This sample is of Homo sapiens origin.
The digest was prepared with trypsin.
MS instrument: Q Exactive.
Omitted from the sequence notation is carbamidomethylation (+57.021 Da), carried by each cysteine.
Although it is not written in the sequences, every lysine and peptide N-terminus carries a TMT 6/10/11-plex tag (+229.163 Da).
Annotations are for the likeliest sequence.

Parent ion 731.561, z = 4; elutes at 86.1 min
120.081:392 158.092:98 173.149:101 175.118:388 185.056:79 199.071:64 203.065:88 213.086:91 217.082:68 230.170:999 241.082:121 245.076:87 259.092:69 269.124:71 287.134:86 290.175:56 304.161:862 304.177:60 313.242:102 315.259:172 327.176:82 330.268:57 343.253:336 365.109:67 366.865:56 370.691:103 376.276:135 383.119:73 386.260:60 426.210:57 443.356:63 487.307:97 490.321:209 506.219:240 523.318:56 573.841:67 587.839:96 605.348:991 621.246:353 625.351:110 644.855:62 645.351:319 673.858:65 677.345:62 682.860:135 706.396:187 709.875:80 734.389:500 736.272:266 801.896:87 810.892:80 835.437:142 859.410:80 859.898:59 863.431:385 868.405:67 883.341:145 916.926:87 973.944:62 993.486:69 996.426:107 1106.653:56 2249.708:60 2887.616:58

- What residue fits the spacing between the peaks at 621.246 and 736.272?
  The difference is 115.026, which corresponds to aspartate (D), residue mass 115.027.

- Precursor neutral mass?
  2922.215 Da, i.e. (m/z − 1.00728) × 4.

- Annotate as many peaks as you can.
  immonium F = 120.081, y1-NH3 = 158.092, y1 = 175.118, int. DS-H2O = 185.056, int. DS = 203.065, int. DE-CO = 217.082, tag ion = 230.170, int. EE-H2O = 241.082, int. DE = 245.076, int. EE = 259.092, y2-NH3 = 287.134, y2 = 304.161, a1 = 315.259, b1 = 343.253, int. EK = 487.307, b2 = 490.321, y4 = 506.219, b3 = 605.348, y5 = 621.246, y9++ = 677.345, a4 = 706.396, b4 = 734.389, y6 = 736.272, a5 = 835.437, b5 = 863.431, y7 = 883.341, y8 = 996.426

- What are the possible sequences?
    LFDEEEDS(ph)S(ph)EKLFDDSDER - very strong, 99%